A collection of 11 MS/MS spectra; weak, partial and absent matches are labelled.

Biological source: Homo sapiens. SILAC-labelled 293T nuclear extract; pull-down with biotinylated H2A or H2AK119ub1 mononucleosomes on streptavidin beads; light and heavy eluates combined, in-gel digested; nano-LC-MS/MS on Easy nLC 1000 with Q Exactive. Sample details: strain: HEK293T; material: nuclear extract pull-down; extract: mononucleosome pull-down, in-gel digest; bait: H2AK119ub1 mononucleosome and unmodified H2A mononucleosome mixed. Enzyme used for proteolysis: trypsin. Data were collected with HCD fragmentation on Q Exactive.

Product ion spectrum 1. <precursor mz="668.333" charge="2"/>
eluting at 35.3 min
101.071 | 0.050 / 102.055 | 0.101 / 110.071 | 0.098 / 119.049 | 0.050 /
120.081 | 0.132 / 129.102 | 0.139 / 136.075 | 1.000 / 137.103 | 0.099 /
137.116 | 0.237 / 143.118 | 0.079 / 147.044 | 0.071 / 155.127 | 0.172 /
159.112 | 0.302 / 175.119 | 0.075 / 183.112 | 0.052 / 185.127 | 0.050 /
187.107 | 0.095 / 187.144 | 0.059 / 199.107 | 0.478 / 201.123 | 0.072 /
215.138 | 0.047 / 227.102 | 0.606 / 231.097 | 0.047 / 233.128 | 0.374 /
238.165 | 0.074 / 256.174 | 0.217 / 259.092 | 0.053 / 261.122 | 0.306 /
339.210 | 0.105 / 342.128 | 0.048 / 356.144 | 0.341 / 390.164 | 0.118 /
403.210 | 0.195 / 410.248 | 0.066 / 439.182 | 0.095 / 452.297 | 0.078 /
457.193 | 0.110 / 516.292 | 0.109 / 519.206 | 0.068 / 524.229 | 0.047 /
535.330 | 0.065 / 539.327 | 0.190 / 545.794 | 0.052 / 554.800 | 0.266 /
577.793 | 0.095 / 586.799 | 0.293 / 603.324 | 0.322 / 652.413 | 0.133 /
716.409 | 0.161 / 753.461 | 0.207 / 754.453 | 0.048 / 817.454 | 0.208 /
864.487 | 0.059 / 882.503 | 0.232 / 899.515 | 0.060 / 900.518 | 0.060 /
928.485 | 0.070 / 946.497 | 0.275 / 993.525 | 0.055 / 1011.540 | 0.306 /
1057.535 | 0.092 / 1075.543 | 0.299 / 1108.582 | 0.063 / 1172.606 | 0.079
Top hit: YPEETLSLM(+15.99)TK(+8.01) (confident)
What each peak is:
102.055,immonium E
136.075,immonium Y
137.116,y1-H2O+
155.127,y1+
183.112,internal LS-H2O
187.144,internal TL-CO
199.107,internal PE-CO
201.123,internal LS
215.138,internal TL
227.102,internal PE
231.097,internal ET
233.128,a2+
238.165,y2-H2O+
256.174,y2+
259.092,internal EE
261.122,b2+
339.210,y3-CH4SO+
356.144,internal PEE
390.164,b3+
403.210,y3+
452.297,y4-CH4SO+
457.193,internal PEET
516.292,y4+
519.206,b4+
539.327,y5-CH4SO+
554.800,y10-CH4SO++
577.793,y10-H2O++
586.799,y10++
603.324,y5+
652.413,y6-CH4SO+
716.409,y6+
753.461,y7-CH4SO+
817.454,y7+
882.503,y8-CH4SO+
928.485,y8-H2O+
946.497,y8+
1011.540,y9-CH4SO+
1057.535,y9-H2O+
1075.543,y9+

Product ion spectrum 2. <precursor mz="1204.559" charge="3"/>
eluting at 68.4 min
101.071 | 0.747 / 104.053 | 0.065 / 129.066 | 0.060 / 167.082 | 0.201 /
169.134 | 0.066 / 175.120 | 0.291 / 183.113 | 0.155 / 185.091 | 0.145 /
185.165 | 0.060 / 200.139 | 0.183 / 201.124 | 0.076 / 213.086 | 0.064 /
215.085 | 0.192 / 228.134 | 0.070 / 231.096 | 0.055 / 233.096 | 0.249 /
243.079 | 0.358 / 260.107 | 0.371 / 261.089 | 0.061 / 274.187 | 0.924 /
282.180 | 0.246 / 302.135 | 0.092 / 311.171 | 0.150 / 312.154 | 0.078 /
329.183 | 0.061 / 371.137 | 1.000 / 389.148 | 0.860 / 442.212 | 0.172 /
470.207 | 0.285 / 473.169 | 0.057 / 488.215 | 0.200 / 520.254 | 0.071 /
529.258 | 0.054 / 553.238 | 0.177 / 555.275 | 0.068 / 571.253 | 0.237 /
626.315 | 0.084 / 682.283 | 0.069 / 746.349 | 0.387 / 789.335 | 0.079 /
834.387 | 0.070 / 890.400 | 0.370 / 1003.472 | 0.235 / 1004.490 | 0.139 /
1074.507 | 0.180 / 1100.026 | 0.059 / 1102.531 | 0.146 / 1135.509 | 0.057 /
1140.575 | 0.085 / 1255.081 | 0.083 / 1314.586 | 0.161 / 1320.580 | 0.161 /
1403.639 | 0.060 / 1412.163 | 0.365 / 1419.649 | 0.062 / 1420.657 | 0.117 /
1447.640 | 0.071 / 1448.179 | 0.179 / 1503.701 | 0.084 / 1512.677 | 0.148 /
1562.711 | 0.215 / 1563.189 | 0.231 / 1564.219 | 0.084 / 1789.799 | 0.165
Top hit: EMQVTEAPVTQEAVN(+0.98)GHGALEVDMALGSPEMDVR (fairly confident)
What each peak is:
101.071,immonium Q
104.053,immonium M
129.066,internal GA
167.082,internal SP-H2O
175.120,y1+
183.113,internal VT-H2O
185.091,internal SP
200.139,internal QV-CO
201.124,internal VT
213.086,internal TE-H2O
228.134,internal QV
231.096,internal TE
233.096,a2+
243.079,b2-H2O+
260.107,internal MQ
261.089,b2+
274.187,y2+
302.135,internal TEA
311.171,internal QVT-H2O
329.183,internal QVT
371.137,b3-H2O+
389.148,b3+
470.207,b4-H2O+
473.169,internal PEMD
488.215,b4+
520.254,y4+
529.258,y10-NH3++
555.275,internal PVTQE
571.253,b5-H2O+
626.315,internal PVTQEA
746.349,y6+
789.335,b7+
890.400,y8+
1003.472,y9+
1074.507,y10+
1255.081,y24-NH3++
1320.580,y12+
1403.639,y27-NH3++
1412.163,y27++
1419.649,y13+
1503.701,y29-NH3++
1562.711,y30++

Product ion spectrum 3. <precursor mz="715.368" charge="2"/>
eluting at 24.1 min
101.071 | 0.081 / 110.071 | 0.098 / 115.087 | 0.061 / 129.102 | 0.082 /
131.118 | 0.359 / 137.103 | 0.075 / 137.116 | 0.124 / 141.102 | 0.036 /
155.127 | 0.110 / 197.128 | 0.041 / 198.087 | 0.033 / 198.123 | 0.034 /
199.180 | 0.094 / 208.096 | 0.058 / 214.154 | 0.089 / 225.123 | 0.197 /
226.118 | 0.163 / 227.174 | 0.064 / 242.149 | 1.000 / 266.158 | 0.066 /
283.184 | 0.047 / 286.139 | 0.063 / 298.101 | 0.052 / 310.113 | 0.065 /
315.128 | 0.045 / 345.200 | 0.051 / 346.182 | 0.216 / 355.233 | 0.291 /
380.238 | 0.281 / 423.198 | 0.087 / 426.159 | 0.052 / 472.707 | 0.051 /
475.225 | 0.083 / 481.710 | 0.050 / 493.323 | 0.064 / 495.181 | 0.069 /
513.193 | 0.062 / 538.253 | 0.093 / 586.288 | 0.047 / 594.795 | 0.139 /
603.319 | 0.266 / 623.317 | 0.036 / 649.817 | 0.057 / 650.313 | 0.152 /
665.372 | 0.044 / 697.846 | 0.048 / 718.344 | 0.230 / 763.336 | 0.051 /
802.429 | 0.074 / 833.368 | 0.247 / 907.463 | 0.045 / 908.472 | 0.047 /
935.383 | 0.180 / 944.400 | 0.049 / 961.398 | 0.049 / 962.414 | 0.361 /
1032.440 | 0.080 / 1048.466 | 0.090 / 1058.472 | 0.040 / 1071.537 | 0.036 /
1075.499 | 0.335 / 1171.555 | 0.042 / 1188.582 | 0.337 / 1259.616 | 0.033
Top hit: LQLLEDDKE(+57.02)NR (doubtful)
What each peak is:
101.071,immonium Q
199.180,internal LL-CO
214.154,a2+
225.123,b2-NH3+
227.174,internal LL
242.149,b2+
355.233,b3+
472.707,y7-H2O++
475.225,y3+
481.710,y7++
538.253,y8++
586.288,y4-NH3+
594.795,y9++
603.319,y4+
649.817,y10-H2O++
650.313,y10-NH3++
718.344,y5+
833.368,y6+
944.400,y7-H2O+
962.414,y7+
1058.472,y8-NH3+
1075.499,y8+
1171.555,y9-NH3+
1188.582,y9+

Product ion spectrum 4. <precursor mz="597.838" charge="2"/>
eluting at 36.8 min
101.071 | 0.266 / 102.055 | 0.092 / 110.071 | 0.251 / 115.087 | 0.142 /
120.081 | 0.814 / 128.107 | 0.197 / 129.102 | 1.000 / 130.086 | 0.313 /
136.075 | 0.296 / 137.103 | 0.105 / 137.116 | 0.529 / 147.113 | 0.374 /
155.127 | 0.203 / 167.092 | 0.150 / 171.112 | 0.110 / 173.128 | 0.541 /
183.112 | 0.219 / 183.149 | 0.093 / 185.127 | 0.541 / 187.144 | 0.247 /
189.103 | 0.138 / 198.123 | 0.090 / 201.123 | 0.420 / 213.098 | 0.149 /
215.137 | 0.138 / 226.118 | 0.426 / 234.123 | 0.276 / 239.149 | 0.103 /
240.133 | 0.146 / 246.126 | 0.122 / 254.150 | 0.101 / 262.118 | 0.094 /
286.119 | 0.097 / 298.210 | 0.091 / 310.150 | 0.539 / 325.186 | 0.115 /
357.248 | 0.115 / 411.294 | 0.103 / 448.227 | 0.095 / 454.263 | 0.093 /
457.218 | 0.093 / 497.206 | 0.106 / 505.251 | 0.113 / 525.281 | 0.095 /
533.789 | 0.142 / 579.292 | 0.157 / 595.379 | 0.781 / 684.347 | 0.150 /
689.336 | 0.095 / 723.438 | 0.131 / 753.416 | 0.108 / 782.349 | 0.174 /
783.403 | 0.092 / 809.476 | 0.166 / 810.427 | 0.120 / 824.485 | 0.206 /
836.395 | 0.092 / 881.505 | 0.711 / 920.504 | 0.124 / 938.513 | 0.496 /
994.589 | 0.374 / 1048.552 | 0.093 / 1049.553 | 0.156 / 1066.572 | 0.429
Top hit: KQELLEALTK with a sodium ion in place of a proton (+21.982 Da) (unlocalised) (tentative)
What each peak is:
101.071,immonium Q
102.055,immonium E
129.102,y1-H2O+
130.086,y1-NH3+
147.113,y1+
239.149,b2-H2O+
240.133,b2-NH3+
525.281,y9-NH3++
533.789,y9++
809.476,y7+
920.504,y8-H2O+
938.513,y8+
1048.552,b9+
1049.553,y9-NH3+
1066.572,y9+

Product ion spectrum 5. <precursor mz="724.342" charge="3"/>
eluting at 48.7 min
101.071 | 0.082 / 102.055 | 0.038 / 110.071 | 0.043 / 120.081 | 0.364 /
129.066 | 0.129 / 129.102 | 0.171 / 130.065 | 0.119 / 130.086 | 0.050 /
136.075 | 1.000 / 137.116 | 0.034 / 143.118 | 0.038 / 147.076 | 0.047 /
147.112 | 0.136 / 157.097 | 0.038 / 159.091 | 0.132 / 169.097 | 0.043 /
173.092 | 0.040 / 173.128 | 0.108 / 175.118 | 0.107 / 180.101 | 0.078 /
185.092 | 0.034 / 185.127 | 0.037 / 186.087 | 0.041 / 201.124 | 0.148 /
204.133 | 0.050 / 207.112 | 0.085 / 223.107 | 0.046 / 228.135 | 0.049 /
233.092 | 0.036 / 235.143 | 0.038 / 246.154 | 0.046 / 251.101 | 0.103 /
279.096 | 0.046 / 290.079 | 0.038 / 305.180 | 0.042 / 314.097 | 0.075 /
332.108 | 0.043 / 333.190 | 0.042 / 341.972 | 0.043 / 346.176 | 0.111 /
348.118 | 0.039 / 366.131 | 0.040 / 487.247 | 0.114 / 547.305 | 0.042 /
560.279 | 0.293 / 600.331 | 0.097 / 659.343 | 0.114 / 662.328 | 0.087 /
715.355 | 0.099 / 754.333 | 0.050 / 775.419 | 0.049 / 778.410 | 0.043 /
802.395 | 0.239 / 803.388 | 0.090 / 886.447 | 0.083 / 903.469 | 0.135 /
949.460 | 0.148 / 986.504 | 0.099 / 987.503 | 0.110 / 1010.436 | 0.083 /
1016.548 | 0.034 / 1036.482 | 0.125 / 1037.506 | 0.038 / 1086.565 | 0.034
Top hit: LSPPSSSAASSYSFSDLNSTR(+10.01) (fairly confident)
What each peak is:
120.081,immonium F
136.075,immonium Y
173.128,a2+
185.127,y1+
201.124,b2+
487.247,y4+
600.331,y5+
715.355,y6+
802.395,y7+
949.460,y8+
1036.482,y9+

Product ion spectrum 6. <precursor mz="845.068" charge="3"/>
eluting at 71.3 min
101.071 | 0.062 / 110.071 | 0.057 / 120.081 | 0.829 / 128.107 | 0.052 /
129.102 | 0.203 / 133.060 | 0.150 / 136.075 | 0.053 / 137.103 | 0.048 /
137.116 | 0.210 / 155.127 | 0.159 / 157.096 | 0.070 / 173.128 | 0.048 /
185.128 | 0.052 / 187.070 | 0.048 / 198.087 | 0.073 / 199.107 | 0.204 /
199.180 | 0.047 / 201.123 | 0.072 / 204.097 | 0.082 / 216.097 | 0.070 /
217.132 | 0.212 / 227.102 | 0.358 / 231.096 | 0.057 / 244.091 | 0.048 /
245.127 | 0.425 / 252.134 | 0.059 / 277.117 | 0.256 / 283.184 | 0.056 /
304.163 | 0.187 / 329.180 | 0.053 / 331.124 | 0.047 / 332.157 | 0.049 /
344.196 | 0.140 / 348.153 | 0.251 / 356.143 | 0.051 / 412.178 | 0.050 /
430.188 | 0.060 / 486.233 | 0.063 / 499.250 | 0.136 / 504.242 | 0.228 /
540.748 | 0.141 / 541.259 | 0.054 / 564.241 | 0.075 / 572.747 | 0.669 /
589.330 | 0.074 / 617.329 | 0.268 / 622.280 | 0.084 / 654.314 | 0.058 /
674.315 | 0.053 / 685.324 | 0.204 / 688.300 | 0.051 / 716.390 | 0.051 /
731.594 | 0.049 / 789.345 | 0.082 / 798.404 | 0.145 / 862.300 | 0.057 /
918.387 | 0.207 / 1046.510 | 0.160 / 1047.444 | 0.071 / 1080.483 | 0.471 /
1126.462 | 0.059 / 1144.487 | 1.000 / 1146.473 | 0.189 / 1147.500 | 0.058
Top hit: GVFEAIVDQSPFVPEETM(+15.99)EEQK(+8.01) (confident)
What each peak is:
101.071,immonium Q
120.081,immonium F
129.102,a2+
137.116,y1-H2O+
155.127,y1+
157.096,b2+
185.128,internal AI
198.087,internal QS-H2O
199.107,internal PE-CO
216.097,internal QS
217.132,internal PF-CO
227.102,internal PE
231.096,internal ET
244.091,internal DQ
245.127,internal PF
277.117,internal FE
283.184,y2+
304.163,b3+
331.124,internal DQS
332.157,internal SPF
344.196,internal PFV
348.153,internal FEA
356.143,internal PEE
430.188,internal VDQS
486.233,b5-H2O+
504.242,b5+
540.748,y9-CH4SO++
541.259,y4+
564.241,y9-NH3++
572.747,y9++
589.330,a6+
617.329,b6+
622.280,y10++
688.300,y5+
716.390,b7+
789.345,y6+
918.387,y7+
1046.510,b10+
1047.444,y8+
1080.483,y9-CH4SO+
1126.462,y9-H2O+
1144.487,y9+

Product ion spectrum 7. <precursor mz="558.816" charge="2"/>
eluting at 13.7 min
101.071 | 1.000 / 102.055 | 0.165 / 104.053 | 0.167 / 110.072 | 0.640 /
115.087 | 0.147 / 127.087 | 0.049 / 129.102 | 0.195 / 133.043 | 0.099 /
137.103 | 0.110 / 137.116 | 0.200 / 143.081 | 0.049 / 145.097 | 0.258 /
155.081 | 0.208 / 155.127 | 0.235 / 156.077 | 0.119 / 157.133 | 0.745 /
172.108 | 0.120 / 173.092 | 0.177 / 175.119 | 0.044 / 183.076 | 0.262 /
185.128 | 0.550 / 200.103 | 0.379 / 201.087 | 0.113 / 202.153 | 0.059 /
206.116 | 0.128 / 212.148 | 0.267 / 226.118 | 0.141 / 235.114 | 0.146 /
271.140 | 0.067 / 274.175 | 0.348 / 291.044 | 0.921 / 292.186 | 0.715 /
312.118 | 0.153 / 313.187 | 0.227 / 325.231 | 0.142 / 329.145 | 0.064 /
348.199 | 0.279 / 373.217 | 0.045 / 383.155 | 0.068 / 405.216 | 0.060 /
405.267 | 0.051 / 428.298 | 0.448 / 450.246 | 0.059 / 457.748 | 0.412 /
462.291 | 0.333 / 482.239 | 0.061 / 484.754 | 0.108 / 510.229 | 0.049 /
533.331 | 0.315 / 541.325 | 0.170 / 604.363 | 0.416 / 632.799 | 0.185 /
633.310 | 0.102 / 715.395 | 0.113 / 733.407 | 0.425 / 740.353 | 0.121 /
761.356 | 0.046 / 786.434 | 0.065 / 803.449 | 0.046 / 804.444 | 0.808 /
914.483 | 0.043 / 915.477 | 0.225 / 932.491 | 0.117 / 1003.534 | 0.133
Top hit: LAQAEAAGLHK(+8.01) (confident)
What each peak is:
101.071,immonium Q
102.055,immonium E
110.072,immonium H
115.087,internal AA-CO
137.116,y1-H2O+
143.081,internal AA
155.127,y1+
157.133,a2+
172.108,internal AQ-CO
173.092,internal AE-CO
183.076,internal AE-H2O
185.128,b2+
200.103,internal AQ
201.087,internal AE
271.140,internal AQA
274.175,y2-H2O+
292.186,y2+
313.187,b3+
329.145,internal QAE
405.267,y3+
457.748,y9-H2O++
462.291,y4+
533.331,y5+
604.363,y6+
715.395,y7-H2O+
733.407,y7+
786.434,y8-H2O+
804.444,y8+
914.483,y9-H2O+
915.477,y9-NH3+
1003.534,y10+

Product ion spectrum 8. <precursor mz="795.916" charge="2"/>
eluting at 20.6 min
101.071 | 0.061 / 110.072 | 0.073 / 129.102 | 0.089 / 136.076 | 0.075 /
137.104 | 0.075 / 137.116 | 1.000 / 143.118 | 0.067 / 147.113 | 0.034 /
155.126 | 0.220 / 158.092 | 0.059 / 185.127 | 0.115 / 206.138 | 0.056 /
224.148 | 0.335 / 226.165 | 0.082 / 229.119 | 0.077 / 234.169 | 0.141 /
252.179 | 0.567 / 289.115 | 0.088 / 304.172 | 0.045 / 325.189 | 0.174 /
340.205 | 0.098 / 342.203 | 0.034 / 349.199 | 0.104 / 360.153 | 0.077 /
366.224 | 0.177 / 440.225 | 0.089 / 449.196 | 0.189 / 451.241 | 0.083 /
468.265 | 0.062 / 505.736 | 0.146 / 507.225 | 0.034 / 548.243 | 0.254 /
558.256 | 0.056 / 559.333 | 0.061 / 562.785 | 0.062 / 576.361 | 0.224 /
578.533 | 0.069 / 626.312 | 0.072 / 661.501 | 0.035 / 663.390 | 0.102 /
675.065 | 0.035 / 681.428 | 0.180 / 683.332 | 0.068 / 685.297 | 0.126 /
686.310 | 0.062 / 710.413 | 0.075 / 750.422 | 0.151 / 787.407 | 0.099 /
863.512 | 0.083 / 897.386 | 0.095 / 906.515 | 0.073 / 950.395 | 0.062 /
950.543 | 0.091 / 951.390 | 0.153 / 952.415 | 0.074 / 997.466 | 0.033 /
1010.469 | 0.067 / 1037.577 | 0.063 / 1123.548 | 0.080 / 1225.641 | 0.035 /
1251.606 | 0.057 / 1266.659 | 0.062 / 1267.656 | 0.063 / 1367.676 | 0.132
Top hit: SK(+8.01)TDNSSLSSPLNPK(+8.01) (confident)
What each peak is:
137.116,y1-H2O+
155.126,y1+
206.138,b2-H2O+
224.148,b2+
234.169,y2-H2O+
252.179,y2+
289.115,internal NSS
325.189,internal PLN
349.199,y3-NH3+
366.224,y3+
440.225,b4+
559.333,y5-NH3+
576.361,y5+
663.390,y6+
750.422,y7+
787.407,p-NH3++
863.512,y8+
950.543,y9+
997.466,b10-H2O+
1037.577,y10+
1266.659,y12+
1267.656,y12+ M+1
1367.676,y13+

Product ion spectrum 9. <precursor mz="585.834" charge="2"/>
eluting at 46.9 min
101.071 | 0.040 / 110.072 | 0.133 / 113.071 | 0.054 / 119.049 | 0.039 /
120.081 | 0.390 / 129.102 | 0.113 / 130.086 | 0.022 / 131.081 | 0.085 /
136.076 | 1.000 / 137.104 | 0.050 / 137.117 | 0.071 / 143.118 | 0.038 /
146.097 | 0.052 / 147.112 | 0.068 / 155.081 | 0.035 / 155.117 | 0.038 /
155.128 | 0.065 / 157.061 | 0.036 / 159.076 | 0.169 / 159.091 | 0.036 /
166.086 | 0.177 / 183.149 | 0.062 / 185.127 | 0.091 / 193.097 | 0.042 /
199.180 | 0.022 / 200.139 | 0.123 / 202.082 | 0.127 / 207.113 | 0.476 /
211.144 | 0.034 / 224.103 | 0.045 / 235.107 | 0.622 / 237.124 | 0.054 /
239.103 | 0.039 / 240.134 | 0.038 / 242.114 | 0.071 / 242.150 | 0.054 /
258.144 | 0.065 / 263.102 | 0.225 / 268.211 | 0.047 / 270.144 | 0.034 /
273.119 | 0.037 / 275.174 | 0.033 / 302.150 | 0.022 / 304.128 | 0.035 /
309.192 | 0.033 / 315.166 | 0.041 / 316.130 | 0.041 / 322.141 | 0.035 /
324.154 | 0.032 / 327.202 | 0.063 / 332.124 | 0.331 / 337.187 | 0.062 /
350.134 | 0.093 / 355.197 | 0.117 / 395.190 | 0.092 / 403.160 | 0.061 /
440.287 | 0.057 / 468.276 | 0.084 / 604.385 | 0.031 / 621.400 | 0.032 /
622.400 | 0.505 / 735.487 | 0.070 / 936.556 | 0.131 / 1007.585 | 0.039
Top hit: YASNLPGSLLK(+8.01) (confident)
What each peak is:
131.081,internal AS-CO
136.076,immonium Y
137.117,y1-H2O+
155.081,internal PG
155.128,y1+
159.076,internal AS
183.149,internal LP-CO
202.082,internal SN
207.113,a2+
211.144,internal LP
224.103,internal PGS-H2O
235.107,b2+
240.134,internal GSL-H2O
242.114,internal PGS
258.144,internal GSL
268.211,y2+
273.119,internal ASN
304.128,b3-H2O+
315.166,internal SNL
322.141,b3+
355.197,internal LPGS
604.385,y6-H2O+
622.400,y6+
735.487,y7+
936.556,y9+
1007.585,y10+

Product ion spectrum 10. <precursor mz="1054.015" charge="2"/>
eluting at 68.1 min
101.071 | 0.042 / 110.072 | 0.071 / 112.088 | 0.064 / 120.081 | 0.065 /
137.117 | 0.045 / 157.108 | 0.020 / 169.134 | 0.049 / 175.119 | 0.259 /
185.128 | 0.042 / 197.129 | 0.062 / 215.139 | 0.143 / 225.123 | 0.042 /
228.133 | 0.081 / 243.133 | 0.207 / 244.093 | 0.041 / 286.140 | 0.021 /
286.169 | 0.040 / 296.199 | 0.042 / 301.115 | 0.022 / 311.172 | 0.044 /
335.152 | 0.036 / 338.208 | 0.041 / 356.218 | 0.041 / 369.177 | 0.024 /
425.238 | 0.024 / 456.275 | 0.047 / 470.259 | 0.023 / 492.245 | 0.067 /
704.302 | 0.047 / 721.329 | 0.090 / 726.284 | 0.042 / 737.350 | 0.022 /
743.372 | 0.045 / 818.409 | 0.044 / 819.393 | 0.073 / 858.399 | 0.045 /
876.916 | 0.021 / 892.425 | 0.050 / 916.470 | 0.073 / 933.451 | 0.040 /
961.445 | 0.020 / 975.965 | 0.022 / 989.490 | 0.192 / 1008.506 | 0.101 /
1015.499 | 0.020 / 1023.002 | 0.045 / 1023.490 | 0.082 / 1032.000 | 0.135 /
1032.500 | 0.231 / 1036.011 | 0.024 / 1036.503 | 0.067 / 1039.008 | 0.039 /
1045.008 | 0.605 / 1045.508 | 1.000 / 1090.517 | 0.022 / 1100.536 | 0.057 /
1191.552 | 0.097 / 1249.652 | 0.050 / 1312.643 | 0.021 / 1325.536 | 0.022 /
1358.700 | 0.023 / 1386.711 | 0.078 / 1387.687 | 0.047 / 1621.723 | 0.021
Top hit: ELLNPVVEFVSHPSTTC(+57.02)R + a sodium ion in place of a proton (+21.982 Da) (site open) (fairly confident)
What each peak is:
110.072,immonium H
112.088,immonium R-NH3
120.081,immonium F
157.108,y1-H2O+
169.134,internal PV-CO
175.119,y1+
197.129,internal PV
215.139,a2+
225.123,b2-H2O+
228.133,internal LN
243.133,b2+
286.140,internal PST
296.199,internal PVV
311.172,internal NPV
335.152,y2+
338.208,b3-H2O+
356.218,b3+
470.259,b4+
704.302,y6-NH3+
721.329,y6+
819.393,y14++
858.399,y7+
916.470,b8+
989.490,y17++
1045.008,p-H2O++
1045.508,p-NH3++
1191.552,y10+
1249.652,b11+
1325.536,y11-NH3+
1358.700,a12+
1386.711,b12+

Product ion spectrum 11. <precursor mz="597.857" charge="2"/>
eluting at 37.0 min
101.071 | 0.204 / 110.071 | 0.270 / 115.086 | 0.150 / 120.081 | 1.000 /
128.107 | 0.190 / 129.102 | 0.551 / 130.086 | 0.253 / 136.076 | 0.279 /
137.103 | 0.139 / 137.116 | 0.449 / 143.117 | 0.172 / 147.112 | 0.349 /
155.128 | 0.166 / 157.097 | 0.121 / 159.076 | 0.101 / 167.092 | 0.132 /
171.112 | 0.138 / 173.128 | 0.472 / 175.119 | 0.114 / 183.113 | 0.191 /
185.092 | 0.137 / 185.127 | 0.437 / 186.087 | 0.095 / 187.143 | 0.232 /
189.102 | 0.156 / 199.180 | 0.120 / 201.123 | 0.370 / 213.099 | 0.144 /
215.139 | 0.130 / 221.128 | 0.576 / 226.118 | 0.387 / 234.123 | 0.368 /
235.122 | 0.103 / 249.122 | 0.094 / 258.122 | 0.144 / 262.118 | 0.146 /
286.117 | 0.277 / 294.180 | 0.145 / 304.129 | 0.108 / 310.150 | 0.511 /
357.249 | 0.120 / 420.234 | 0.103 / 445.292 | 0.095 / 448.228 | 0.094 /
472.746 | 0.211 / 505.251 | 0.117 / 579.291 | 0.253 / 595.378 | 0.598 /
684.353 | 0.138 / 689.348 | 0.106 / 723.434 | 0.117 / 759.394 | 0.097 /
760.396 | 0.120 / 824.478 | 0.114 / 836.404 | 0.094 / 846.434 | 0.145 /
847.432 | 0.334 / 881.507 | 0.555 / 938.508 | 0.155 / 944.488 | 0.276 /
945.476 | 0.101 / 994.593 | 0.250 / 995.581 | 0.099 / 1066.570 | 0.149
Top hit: VTLGTQPTVLR(+10.01) (confident)
What each peak is:
101.071,immonium Q
173.128,a2+
183.113,b2-H2O+
185.127,y1+
201.123,b2+
595.378,y5+
723.434,y6+
824.478,y7+
881.507,y8+
994.593,y9+